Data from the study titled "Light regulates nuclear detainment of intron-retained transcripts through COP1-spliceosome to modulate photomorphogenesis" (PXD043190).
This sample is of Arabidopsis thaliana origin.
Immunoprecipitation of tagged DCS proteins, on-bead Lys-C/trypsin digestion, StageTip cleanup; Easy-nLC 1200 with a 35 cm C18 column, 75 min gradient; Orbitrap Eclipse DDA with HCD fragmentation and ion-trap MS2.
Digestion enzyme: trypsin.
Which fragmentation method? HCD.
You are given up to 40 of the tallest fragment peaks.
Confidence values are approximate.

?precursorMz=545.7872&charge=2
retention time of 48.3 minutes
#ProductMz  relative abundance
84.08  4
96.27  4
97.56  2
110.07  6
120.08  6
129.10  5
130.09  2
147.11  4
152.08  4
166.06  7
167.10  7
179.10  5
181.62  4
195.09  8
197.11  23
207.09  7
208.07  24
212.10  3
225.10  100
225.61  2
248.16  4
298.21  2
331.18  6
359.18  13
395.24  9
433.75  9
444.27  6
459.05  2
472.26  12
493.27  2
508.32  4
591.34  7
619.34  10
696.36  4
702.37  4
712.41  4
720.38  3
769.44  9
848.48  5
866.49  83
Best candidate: SHPGGFLFTK
How sure: 99%
Chemical formula: C52H75N13O13
Precursor mass error: -0.8 ppm
Cleavages seen: 7 of 9
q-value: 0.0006
Neutral mass: 1089.560 Da
Stretches of unproven order: S1-H2, G5-F6
Identified fragments:
  84.08 imm. K-NH3
  110.07 imm. H
  120.08 imm. F
  129.10 y1-H2O
  130.09 y1-NH3
  147.11 y1
  197.11 a2
  207.09 b2-H2O
  212.10 internal PGG
  225.10 b2
  248.16 y2
  359.18 internal PGGF
  395.24 y3
  433.75 y8^2
  472.26 internal PGGFL
  493.27 y9-H2O^2
  508.32 y4
  619.34 internal PGGFLF
  696.36 b7
  712.41 y6
  769.44 y7
  848.48 y8-H2O
  866.49 y8